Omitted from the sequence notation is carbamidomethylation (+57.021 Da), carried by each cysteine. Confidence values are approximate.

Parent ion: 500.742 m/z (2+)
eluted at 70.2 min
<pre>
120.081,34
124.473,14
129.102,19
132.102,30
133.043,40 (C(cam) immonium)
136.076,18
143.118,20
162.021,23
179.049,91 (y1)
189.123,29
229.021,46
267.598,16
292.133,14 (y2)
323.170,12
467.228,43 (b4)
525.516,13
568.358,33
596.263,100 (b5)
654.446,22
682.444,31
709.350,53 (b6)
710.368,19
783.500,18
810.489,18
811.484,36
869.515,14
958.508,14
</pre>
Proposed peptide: (ac)-STVHEILC (prob. 0.99)
Molecular formula: C42H69N11O15S
Bond coverage: 4 of 7
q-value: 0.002
Measured neutral mass: 999.469 Da
Order not shown by the fragments: S1-H4

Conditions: The sample originates from Homo sapiens. Sample details: material: frontal cortex; clinical group: Alzheimer's disease. Digested with Lys-N. Fragmentation by HCD; spectra measured on Orbitrap Eclipse.